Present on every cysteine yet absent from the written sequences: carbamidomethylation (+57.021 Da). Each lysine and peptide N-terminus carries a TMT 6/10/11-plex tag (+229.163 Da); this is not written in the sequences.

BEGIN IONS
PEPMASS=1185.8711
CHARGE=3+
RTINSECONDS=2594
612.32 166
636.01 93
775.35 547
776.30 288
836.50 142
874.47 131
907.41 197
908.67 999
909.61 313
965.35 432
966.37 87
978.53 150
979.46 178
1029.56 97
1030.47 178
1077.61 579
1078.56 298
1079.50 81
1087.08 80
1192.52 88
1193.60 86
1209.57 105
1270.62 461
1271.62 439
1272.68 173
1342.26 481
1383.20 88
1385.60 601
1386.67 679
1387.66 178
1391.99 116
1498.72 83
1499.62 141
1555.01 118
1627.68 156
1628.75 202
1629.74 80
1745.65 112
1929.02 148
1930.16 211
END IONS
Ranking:
* EENYAAAVDCYTQAIELDPNNAVYYCNR	90%
Precursor error: -0.2 ppm
Explained intensity: 64%
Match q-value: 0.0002
Taxon: Homo sapiens
Observed mass: 3554.591 Da
Matched peaks: 612.32 (y(4)); 636.01 (y(10) 2+); 775.35 (y(5)); 776.30 (y(5) M+1); 836.50 (b(5)); 874.47 (y(6)); 907.41 (b(6)); 908.67 (b(14) 2+); 965.35 (b(15) 2+); 978.53 (b(7)); 1029.56 (b(16) 2+); 1077.61 (b(8)); 1078.56 (b(8) M+1); 1192.52 (b(9)); 1270.62 (y(10)); 1271.62 (y(10) M+1); 1385.60 (y(11)); 1498.72 (y(12)); 1627.68 (y(13)); 1929.02 (b(15)); 1930.16 (b(15) M+1)

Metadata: Sample: Homo sapiens. Experimental condition: material: cell line lysate. The peptides result from digestion with trypsin. Setup: Orbitrap Fusion, CID. Low-resolution MS/MS; allow 0.5 m/z on fragment masses.